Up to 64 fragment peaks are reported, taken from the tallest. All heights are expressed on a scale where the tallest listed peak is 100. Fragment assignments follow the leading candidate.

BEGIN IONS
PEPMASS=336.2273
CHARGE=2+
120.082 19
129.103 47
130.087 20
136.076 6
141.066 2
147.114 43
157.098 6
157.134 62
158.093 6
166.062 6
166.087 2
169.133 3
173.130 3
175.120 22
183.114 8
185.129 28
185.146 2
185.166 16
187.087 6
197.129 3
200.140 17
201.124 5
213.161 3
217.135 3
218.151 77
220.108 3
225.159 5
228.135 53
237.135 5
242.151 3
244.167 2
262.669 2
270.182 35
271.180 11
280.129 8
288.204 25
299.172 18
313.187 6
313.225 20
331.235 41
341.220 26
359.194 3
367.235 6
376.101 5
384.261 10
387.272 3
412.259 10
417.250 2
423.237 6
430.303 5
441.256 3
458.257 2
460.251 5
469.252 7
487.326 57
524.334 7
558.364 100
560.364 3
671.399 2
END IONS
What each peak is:
129.103: y1-H2O
130.087: y1-NH3
147.114: y1
157.098: int. GV
157.134: a2
185.129: b2
185.166: int. VI-CO
200.140: y2-H2O
201.124: y2-NH3
213.161: int. VI
218.151: y2
228.135: int. AGV
242.151: b3
244.167: y5(2+)
270.182: int. GVI
313.225: y3-H2O
331.235: y3
341.220: b4
430.303: y4
487.326: y5
558.364: y6
Best candidate: IAGVIAK
Est. probability: 0.99
Mods: none
Formula: C31H58N8O8
Precursor error: +3.4 ppm
Bonds covered: 6 of 6
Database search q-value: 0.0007

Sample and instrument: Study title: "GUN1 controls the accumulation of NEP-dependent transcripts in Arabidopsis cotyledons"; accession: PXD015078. The biological source of the sample is Arabidopsis thaliana. For digestion, trypsin was used. Instrument: Q Exactive.